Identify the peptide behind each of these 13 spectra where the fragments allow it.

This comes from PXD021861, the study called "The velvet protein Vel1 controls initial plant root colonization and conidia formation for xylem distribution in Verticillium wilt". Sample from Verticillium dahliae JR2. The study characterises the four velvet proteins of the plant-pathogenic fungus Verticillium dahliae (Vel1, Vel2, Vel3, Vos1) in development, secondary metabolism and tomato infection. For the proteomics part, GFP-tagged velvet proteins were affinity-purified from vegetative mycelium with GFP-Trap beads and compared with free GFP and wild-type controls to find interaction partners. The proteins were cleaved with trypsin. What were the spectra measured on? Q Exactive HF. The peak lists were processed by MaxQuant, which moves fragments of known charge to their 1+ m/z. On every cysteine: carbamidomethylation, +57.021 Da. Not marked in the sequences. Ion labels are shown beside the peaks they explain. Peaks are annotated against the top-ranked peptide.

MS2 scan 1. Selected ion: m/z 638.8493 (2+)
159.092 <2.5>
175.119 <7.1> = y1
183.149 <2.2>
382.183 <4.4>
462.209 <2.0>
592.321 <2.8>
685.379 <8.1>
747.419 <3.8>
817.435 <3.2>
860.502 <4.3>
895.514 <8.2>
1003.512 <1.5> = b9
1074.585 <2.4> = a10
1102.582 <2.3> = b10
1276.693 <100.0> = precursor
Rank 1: RGFFNANPVVR
Estimated probability: 0.60

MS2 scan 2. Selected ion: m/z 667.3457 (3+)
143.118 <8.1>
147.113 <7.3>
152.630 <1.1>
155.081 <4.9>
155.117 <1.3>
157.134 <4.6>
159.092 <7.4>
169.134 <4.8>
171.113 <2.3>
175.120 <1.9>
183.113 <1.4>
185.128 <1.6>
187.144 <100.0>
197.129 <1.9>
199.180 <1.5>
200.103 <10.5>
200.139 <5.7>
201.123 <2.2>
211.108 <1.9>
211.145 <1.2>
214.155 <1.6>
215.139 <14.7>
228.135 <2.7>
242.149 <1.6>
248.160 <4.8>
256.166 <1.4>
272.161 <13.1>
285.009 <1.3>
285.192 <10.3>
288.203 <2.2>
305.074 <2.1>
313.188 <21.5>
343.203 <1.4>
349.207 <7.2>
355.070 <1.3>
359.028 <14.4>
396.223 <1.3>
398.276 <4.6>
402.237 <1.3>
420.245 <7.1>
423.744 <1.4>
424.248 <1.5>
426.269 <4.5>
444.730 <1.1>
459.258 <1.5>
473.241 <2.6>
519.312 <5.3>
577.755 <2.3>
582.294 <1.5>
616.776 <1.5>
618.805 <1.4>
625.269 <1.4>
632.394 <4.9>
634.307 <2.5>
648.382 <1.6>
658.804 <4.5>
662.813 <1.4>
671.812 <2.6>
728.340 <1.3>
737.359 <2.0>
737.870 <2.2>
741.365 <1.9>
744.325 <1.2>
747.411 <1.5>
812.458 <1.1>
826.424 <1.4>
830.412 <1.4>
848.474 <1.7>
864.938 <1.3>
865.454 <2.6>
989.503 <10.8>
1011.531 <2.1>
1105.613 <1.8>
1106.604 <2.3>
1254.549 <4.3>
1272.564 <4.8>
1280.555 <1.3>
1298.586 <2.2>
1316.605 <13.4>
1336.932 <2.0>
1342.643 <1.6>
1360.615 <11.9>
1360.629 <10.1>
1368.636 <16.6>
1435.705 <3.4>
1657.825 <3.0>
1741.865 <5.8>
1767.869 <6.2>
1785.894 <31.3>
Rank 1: not identified

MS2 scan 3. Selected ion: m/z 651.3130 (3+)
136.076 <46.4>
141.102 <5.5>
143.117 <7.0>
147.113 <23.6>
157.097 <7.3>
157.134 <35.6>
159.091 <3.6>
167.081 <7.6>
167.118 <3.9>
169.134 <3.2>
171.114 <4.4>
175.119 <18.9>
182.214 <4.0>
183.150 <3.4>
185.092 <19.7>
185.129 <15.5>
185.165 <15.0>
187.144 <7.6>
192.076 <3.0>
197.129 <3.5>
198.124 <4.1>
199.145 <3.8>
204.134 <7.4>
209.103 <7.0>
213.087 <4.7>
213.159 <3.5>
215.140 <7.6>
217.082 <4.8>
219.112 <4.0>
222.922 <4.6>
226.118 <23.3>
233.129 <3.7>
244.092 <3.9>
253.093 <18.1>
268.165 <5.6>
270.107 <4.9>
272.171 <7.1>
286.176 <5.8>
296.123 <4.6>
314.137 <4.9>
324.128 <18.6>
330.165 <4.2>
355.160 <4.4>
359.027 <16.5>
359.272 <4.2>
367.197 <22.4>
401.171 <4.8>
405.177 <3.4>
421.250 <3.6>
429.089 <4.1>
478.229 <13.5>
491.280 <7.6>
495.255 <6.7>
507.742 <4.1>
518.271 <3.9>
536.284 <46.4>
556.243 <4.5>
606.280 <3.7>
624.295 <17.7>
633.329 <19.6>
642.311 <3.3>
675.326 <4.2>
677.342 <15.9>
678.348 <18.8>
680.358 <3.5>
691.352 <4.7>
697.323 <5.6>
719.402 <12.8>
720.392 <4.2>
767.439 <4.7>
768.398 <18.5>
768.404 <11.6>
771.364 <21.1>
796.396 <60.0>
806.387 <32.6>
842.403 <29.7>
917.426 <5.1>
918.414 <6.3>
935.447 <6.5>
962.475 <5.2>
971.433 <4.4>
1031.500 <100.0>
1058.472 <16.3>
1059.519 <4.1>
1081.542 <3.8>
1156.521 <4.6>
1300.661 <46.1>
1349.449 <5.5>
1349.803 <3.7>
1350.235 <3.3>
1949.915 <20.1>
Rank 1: not identified

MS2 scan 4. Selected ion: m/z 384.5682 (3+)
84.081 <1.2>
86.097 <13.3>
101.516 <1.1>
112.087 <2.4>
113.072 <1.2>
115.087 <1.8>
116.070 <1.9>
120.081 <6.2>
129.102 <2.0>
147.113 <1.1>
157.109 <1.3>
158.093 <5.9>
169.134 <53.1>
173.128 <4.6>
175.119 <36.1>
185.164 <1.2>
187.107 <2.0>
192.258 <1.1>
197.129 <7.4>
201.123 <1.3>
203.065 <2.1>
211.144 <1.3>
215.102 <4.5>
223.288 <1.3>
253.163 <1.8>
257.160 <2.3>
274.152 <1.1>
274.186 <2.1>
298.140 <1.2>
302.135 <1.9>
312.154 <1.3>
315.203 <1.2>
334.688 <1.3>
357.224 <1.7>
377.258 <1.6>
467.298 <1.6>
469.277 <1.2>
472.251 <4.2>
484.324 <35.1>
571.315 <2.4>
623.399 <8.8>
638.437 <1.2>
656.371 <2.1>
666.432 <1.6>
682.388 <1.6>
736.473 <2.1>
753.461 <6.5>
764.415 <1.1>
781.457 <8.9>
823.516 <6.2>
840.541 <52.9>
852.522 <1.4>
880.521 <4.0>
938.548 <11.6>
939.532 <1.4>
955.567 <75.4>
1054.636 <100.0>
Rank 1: no reliable match

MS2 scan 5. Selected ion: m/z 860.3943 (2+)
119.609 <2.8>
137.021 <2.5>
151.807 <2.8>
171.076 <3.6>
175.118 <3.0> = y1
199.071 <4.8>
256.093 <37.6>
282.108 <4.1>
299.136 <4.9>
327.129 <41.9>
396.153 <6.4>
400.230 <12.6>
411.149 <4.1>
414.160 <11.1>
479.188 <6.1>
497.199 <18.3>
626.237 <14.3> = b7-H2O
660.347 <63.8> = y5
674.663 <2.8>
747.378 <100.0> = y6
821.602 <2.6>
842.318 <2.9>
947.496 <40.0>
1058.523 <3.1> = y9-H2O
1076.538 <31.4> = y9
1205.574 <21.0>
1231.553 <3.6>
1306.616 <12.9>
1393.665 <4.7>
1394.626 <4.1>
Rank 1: DDEGGIGLSESLADWR
Estimated probability: 0.35

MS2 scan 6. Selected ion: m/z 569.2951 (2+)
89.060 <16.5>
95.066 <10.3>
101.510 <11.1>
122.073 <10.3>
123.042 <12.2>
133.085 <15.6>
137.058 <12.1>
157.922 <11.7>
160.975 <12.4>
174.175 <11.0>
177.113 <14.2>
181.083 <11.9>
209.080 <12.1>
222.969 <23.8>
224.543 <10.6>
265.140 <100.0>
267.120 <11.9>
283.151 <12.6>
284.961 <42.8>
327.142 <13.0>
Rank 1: unassigned

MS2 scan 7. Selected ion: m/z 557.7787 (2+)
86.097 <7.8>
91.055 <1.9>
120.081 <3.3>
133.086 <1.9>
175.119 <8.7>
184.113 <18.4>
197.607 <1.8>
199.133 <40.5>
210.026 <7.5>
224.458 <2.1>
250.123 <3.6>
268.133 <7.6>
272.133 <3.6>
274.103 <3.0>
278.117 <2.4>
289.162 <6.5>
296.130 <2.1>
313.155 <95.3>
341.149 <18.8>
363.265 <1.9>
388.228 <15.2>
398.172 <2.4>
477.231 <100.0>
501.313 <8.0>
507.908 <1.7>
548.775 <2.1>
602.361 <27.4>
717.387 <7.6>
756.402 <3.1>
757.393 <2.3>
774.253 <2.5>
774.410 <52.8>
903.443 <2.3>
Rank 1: unassigned

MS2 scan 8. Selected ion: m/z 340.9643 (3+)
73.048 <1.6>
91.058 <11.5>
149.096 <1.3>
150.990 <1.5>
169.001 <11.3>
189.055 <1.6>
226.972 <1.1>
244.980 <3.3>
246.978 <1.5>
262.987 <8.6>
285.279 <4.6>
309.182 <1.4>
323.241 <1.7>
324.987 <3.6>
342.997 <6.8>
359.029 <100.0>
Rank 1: unknown

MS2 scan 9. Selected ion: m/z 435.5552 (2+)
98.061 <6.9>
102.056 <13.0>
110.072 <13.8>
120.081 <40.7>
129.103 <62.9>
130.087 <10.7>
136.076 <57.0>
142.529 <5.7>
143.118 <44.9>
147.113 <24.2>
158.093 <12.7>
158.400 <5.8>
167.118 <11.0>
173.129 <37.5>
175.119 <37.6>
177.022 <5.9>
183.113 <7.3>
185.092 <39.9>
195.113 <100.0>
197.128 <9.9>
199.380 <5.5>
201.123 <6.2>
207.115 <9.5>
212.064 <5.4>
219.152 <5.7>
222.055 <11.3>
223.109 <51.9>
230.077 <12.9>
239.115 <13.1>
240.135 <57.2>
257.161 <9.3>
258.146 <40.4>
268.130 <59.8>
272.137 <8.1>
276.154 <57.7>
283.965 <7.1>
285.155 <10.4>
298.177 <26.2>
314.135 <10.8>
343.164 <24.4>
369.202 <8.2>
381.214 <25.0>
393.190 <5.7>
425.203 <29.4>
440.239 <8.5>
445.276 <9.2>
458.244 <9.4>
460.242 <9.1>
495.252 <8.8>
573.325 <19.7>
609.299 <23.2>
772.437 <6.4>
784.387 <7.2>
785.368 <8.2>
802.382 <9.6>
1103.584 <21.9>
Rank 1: none found

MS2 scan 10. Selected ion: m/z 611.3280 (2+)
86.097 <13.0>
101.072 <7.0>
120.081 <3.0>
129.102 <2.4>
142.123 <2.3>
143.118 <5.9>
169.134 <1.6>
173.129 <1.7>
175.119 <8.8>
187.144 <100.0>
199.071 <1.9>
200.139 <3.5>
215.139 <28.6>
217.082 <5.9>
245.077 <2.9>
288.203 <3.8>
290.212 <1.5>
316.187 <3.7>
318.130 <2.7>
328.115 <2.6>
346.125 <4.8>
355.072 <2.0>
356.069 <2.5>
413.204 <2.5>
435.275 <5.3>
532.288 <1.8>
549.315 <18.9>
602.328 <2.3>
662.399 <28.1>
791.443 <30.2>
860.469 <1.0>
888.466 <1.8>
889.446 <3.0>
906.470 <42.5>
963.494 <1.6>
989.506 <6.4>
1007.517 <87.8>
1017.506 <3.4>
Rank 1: no peptide assigned

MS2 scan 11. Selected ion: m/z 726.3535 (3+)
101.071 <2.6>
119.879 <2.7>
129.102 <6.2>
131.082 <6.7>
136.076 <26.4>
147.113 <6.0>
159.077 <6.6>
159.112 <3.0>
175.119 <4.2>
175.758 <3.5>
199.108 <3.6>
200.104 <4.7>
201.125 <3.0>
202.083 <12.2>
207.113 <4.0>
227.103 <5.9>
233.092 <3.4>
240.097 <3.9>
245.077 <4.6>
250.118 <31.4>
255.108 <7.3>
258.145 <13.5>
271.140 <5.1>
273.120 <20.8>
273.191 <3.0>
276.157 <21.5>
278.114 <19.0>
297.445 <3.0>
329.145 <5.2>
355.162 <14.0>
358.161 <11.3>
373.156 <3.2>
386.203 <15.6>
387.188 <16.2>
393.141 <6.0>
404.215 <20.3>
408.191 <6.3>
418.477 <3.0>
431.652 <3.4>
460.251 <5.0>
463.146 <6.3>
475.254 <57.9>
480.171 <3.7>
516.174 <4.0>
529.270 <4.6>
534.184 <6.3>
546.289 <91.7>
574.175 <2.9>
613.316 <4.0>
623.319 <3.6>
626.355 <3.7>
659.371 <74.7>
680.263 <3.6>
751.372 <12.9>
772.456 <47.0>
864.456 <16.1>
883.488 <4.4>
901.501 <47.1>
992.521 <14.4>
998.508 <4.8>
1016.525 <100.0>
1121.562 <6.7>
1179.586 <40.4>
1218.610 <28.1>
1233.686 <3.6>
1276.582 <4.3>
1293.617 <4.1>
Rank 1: unassigned

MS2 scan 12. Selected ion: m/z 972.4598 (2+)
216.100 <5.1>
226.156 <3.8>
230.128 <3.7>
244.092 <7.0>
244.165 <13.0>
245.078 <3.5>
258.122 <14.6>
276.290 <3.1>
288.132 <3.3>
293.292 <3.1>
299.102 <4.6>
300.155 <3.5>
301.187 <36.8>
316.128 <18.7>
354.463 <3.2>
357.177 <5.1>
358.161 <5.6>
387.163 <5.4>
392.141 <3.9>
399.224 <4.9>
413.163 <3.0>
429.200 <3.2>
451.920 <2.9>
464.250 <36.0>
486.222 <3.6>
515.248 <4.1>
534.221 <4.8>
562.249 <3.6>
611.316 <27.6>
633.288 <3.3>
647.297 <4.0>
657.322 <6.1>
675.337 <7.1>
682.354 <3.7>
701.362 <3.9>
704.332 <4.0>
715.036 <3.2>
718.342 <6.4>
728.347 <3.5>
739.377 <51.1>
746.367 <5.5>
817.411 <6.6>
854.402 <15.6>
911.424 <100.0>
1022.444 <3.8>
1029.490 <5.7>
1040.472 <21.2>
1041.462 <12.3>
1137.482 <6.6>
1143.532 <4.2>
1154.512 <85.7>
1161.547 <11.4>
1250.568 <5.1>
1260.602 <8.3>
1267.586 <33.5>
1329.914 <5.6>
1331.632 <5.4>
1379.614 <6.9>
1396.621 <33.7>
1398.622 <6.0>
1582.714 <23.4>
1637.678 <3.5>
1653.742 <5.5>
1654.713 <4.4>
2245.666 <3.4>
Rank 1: none found

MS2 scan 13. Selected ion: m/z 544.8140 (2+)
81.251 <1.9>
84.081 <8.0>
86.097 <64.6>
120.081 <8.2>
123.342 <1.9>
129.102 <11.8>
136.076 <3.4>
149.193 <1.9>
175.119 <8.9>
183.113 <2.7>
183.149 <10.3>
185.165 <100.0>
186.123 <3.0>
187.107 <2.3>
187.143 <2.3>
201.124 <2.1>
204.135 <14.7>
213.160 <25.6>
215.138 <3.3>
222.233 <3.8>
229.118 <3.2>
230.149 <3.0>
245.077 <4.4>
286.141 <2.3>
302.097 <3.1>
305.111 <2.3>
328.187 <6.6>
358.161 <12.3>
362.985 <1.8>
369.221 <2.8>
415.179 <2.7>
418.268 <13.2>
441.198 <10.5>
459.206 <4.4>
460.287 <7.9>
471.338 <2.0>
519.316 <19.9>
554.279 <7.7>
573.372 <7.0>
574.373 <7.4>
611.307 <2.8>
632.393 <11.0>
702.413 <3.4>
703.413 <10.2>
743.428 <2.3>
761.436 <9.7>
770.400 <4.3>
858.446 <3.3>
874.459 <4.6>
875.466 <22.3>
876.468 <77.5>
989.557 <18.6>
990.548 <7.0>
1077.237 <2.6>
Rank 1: no peptide assigned